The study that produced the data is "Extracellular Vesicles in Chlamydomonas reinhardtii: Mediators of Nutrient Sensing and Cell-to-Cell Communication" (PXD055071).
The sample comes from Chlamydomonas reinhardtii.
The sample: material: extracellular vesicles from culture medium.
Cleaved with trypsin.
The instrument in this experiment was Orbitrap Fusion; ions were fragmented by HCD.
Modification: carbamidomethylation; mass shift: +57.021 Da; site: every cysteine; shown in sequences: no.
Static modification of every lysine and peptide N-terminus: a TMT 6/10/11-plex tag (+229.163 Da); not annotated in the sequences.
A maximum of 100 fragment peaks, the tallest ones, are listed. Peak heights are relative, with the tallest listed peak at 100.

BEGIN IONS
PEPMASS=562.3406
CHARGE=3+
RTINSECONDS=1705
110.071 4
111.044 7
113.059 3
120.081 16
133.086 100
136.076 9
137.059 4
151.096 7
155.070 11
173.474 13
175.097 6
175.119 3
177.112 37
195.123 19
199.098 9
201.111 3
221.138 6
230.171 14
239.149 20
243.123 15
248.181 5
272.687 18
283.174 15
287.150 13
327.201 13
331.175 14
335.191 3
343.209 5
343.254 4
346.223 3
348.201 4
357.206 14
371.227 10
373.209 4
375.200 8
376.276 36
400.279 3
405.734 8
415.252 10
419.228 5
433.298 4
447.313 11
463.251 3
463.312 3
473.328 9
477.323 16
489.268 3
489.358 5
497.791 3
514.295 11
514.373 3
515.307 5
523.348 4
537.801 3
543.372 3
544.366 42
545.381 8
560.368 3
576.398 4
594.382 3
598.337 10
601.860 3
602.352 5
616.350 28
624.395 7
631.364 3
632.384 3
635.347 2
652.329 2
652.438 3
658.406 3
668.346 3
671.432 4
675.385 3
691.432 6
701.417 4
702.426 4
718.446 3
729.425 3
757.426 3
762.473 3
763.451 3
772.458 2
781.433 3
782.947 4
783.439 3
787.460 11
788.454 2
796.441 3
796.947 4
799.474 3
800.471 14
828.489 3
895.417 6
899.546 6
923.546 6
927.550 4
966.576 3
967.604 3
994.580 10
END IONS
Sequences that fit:
1. VADTPPLAFPAK (prob. 99%)
Modifications: only the fixed ones
Molecular formula: C74[13C]8H131N15[15N]2O20
Monoisotopic mass: 1683.9965 Da
Mass error: +2.0 ppm
Matched intensity: 25%
Backbone bonds with an ion: 8 of 11
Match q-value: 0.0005
Protein: 2-oxoadipate dioxygenase/decarboxylase (CHLRE_07g342800v5, A0A2K3DKL5)
Taxon: Chlamydomonas reinhardtii
Residues whose order the peaks leave open: V1-A2, P5-L7
Labelled peaks:
y1 376.276
y2 447.313
y3 544.366
y3^2 272.687
y4 691.432
y4^2 346.223
y5 762.473
b2 400.279
b3 515.307
b4 616.350
b7 923.546
b8 994.580
b4-18 598.337
imm F 120.081
tag ion 230.171